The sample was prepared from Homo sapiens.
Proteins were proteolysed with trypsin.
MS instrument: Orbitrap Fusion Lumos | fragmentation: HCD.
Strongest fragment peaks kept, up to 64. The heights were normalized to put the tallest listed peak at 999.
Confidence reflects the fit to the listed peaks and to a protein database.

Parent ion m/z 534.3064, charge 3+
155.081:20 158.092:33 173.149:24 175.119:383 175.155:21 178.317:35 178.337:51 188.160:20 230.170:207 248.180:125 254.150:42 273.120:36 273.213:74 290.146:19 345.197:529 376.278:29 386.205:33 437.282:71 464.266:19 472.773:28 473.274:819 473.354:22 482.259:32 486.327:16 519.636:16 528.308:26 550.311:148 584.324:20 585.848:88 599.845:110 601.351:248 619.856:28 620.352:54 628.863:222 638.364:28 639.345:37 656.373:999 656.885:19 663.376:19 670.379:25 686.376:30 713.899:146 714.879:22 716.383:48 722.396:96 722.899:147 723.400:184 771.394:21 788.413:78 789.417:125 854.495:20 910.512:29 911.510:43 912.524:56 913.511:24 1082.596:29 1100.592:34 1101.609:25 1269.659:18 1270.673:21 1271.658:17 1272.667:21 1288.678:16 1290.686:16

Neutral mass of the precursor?
1599.897 Da, where the mass equals 3 times (m/z − 1.00728).

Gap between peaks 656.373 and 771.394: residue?
Measured gap 115.021 versus residue mass 115.027: a match to aspartate (D).

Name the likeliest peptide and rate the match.
1. (+229.16)-N(+0.98)QK(+229.16)DPGVLDR - firm

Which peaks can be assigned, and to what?
155.081 int PG, 158.092 y(1)-NH3, 175.119 y(1), 230.170 cleaved tag, 254.150 int PGV, 273.120 y(2)-NH3, 290.146 y(2), 345.197 b(1), 386.205 y(7)++, 464.266 b(4)-H2O++, 473.274 b(4)++, 482.259 int PGVLD, 486.327 int QK(+229.16), 528.308 precursor-H2O+++, 550.311 b(6)++, 599.845 b(7)++, 601.351 int QK(+229.16)D, 619.856 y(9)-H2O++, 620.352 y(9)-NH3++, 628.863 y(9)++, 638.364 y(6)-H2O, 639.345 y(6)-NH3, 656.373 y(6), 713.899 b(9)++, 771.394 y(7), 1082.596 b(6)-NH3

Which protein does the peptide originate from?
Protein S100-A11 (S100A11, P31949), residues 53 to 62.

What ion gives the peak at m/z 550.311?
m/z 550.311 is due to b(6)++, that is, the first 6 residues (NQKDPG), charge 2+.

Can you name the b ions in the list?
b1, b4, b6, b7 and b9.